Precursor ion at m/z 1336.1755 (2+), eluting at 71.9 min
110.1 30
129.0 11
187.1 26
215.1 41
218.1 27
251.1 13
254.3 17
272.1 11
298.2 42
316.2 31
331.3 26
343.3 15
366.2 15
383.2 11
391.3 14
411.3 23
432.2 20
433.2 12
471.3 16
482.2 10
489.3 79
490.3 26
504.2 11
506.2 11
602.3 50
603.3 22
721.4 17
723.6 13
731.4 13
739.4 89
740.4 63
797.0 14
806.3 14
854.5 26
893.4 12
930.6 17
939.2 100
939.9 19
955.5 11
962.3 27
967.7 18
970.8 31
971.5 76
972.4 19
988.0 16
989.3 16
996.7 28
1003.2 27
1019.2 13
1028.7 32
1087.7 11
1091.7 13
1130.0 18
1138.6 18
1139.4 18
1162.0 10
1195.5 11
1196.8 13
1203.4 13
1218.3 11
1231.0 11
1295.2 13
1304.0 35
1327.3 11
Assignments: Imm-H = 110.1; y1-H2O = 129.0; a2 = 187.1; b2 = 215.1; y2 = 218.1; b3-H2O = 298.2; b3 = 316.2; y3 = 331.3; b4-H2O = 411.3; y4 = 432.2; y5-H2O = 471.3; b5-H2O = 482.2; y5 = 489.3; y5 13C = 490.3; y6 = 602.3; y6 13C = 603.3; y7-H2O = 721.4; y7 = 739.4; y8 = 854.5; precursor-H2O++ = 1327.3
Sequences that fit:
#1 TLTIADNGVGM(+31.99)NRDDVIDHLGTIAK (confidence 70%)
Neutral mass: 2670.336 Da

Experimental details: Enzyme used for proteolysis: trypsin. Tandem mass spectra were obtained on Orbitrap Fusion Lumos. Fragments were measured at unit resolution, so match them within 0.5 m/z.